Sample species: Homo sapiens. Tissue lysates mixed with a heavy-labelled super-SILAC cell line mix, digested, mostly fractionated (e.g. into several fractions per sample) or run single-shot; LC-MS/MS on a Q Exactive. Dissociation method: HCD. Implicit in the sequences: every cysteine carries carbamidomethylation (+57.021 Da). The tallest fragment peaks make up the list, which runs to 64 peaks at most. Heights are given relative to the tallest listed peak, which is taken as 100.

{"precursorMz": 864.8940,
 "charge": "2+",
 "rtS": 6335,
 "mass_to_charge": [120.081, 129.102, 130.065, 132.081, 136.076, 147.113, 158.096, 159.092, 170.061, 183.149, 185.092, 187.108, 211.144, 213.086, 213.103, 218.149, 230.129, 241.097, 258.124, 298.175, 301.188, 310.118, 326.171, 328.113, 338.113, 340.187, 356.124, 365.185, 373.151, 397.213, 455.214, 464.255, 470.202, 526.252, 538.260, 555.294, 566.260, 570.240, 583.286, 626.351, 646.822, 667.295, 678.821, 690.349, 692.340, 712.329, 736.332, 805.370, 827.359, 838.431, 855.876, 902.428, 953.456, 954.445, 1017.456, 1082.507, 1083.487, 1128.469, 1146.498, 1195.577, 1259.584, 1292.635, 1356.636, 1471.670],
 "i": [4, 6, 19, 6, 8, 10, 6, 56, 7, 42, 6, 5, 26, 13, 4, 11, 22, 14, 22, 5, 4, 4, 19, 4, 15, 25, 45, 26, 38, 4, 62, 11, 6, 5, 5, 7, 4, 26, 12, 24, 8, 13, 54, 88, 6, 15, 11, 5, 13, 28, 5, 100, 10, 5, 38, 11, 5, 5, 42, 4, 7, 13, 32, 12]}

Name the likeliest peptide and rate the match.
WADPIEDPDPEVM[Oxidation]AK (prob. 0.99)

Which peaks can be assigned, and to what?
147.113 (y1), 218.149 (y2), 365.185 (y3), 464.255 (y4), 690.349 (y6), 805.370 (y7), 902.428 (y8), 1017.456 (y9), 1146.498 (y10), 1259.584 (y11), 1356.636 (y12), 678.821 (y12²⁺), 1471.670 (y13), 736.332 (y13²⁺), 258.124 (b2), 373.151 (b3), 470.202 (b4), 583.286 (b5), 712.329 (b6), 827.359 (b7), 129.102 (y1-H2O), 301.188 (y3-CH4SO), 626.351 (y6-CH4SO), 838.431 (y8-CH4SO), 953.456 (y9-CH4SO), 1082.507 (y10-CH4SO), 1195.577 (y11-CH4SO), 1292.635 (y12-CH4SO), 646.822 (y12-CH4SO²⁺), 230.129 (a2), 555.294 (a5), 183.149 (int PI-CO), 185.092 (int DP-CO), 211.144 (int PI), 213.086 (int DP), 326.171 (int DPI), 328.113 (int DPD), 340.187 (int PIE), 455.214 (int DPIE), 667.295 (int PIEDPD), 159.092 (Imm-W)